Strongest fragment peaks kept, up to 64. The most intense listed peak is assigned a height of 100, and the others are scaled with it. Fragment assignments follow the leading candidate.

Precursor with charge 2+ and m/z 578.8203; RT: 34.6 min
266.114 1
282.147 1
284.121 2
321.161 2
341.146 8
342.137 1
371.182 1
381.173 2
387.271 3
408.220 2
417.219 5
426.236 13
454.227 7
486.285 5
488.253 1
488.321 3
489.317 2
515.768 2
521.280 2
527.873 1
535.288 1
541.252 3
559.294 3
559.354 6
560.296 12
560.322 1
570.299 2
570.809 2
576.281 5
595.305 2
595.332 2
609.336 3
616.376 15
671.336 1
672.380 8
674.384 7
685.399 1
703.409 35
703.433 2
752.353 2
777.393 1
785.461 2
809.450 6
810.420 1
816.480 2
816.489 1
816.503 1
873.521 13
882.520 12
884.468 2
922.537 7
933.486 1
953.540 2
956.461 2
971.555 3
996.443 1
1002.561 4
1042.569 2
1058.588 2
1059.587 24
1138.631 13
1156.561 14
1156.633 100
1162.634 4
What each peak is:
- 266.11: b3-H2O
- 284.12: b3
- 341.15: b4
- 387.27: y3
- 426.24: a5
- 454.23: b5
- 488.32: y4
- 521.28: y11-H2O++
- 541.25: b6
- 559.35: y5
- 570.30: parent-NH3++
- 616.38: y6
- 685.40: y7-H2O
- 703.41: y7
- 752.35: b9-H2O
- 816.49: y8
- 873.52: y9
- 1002.56: y10
- 1042.57: y11-NH3
- 1059.59: y11
- 1156.63: parent
Assignment: PGEGLSGATIVR
ID confidence: very high, 99%
Mods: none
Elemental formula: C49H85N15O17
Intensity explained: 62%
Bond coverage: 9 of 11
Protein: Iron-regulated outer membrane virulence protein (CCNA_01196, A0A0H3C8V7)
Taxon: Caulobacter vibrioides
Specificity: one end was not made by the enzyme

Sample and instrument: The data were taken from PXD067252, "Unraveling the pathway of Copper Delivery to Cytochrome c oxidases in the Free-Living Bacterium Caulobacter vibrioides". The sample is from Caulobacter vibrioides NA1000. The study examines how Caulobacter vibrioides delivers copper to its aa3-type and cbb3-type cytochrome c oxidases, including the roles of the FixI ATPase, the PccA chaperone, CtaG and the outer membrane receptor TccA. Label-free proteomics compared whole-cell proteomes of wild type and Cu-trafficking or oxidase mutants, and of cells grown aerobically or microaerobically in PYE medium. Sample conditions: strain: NA1000; material: whole cells. The peptides result from digestion with trypsin. Instrument of acquisition: timsTOF Pro.